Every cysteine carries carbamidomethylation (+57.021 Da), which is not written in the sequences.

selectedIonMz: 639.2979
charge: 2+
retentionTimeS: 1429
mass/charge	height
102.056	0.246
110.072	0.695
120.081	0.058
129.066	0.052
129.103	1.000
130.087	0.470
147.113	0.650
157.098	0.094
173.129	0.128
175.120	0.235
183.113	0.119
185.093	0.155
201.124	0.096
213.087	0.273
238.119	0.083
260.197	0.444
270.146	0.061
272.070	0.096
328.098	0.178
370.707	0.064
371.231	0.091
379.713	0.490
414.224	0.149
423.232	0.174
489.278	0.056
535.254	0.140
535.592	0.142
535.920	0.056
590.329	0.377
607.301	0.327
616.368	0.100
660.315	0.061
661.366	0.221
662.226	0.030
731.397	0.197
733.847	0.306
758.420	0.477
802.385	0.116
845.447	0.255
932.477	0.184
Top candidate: [Gln->pyro-Glu]-QCM[Oxidation]KDAGVELK
Confidence: 99%
Also possible: none in contention
Mods: cyclisation to pyroglutamate on the N-terminus and oxidation on M3
Intensity explained: 40%
Neutral mass: 1276.581 Da
Interpreted peaks: 129.103 (y1-H2O) | 147.113 (y1) | 130.087 (y1-NH3) | 260.197 (y2) | 607.301 (parent-CH4SO++) | 102.056 (imm. E) | 731.397 (y7) | 616.368 (y6) | 272.070 (b2) | 371.231 (y3-H2O) | 662.226 (b5)

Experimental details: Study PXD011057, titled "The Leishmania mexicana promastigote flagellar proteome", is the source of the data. The sample was prepared from Leishmania mexicana MHOM/GT/2001/U1103. Peptides were produced with trypsin as the protease. MS instrument: Q Exactive.